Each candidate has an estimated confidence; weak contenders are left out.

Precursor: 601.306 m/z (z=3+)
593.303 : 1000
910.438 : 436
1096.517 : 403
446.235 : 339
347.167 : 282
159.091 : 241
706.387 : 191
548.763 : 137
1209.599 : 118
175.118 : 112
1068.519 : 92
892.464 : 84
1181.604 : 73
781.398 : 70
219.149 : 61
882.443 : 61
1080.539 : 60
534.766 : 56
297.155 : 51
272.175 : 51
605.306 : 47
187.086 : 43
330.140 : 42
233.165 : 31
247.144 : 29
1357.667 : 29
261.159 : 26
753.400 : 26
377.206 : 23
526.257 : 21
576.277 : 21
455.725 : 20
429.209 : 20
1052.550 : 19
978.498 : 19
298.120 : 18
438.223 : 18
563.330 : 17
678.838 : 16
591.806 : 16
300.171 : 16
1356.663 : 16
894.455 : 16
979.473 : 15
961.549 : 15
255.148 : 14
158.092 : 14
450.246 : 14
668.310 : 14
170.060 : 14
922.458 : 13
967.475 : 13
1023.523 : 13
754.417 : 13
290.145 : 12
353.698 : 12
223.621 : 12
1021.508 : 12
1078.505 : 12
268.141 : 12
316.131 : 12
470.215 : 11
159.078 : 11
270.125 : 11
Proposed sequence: unassigned
Neutral mass: 1800.896 Da

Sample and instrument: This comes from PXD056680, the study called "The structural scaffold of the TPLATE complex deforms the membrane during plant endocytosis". Origin (species): Arabidopsis thaliana. Cleaved with trypsin.